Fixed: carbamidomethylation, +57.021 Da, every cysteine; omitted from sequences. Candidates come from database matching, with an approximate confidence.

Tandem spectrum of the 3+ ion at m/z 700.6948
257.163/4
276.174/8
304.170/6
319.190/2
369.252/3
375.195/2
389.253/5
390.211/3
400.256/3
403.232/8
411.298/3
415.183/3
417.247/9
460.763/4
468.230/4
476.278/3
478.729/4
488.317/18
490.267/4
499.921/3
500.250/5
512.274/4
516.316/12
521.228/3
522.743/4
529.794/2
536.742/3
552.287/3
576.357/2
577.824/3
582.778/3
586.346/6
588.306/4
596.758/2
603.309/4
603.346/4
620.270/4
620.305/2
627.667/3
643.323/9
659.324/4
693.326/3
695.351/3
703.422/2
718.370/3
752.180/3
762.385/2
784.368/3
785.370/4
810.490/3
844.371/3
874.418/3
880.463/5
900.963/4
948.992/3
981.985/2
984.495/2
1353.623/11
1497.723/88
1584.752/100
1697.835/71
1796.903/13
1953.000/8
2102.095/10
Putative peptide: FGVVLSPDGGALPEMMRPAR
How sure: 90%
Alternative assignments: -
Modified residues: none | Theoretical neutral mass: 2099.0656 Da | Precursor mass error: -1.4 ppm | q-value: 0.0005 | Precursor neutral mass: 2099.063 Da
Peak annotations: 403.23: b4 | 488.32: a5 | 516.32: b5 | 603.35: b6 | 643.32: y12++ | 784.37: y15-NH3++ | 1497.72: y14 | 1584.75: y15 | 1697.84: y16 | 1796.90: y17 | 1953.00: y19

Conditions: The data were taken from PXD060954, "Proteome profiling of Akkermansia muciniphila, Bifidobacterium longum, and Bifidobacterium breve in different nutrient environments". Sample from Akkermansia muciniphila ATCC BAA-835. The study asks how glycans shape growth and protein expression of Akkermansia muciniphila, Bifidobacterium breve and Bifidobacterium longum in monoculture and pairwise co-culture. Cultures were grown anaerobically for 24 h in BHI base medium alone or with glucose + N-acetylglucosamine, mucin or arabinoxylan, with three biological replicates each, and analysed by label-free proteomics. Conditions of this sample: strain: ATCC BAA-835; treatment: monoculture; medium: BHI base medium; material: cell pellet; time: 24 h. Proteins were proteolysed with trypsin. The instrument was timsTOF Pro.